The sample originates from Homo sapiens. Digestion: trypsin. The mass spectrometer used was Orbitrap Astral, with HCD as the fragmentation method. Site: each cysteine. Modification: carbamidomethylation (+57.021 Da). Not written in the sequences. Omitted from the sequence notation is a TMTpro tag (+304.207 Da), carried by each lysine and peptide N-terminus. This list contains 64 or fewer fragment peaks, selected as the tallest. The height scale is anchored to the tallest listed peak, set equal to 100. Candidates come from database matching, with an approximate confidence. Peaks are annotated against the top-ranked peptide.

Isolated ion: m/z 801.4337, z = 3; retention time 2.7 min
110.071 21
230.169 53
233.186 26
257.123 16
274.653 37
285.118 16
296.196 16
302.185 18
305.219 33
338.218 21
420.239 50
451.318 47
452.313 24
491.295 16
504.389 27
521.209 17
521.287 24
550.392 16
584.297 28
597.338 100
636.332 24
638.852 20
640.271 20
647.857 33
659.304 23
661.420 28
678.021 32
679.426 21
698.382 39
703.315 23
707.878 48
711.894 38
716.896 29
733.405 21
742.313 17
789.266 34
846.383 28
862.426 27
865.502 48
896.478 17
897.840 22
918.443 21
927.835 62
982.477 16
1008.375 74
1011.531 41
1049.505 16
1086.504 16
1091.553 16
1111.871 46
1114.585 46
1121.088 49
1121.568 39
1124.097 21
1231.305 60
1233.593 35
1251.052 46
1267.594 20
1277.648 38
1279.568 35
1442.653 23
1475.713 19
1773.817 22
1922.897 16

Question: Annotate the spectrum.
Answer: 420.239 [b1], 451.318 [y1], 491.295 [b3(2+)], 550.392 [y2], 597.338 [b5(2+)], 638.852 [b6-18(2+)], 647.857 [b6(2+)], 661.420 [y3-18], 679.426 [y3], 711.894 [b7(2+)], 862.426 [b10(2+)], 865.502 [y5], 918.443 [b11-17(2+)], 1091.553 [y7-17]

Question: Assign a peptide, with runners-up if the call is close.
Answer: DKEPDTQDADEVK 0.99

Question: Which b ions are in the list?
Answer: b1, b3, b5, b6, b7 and b10.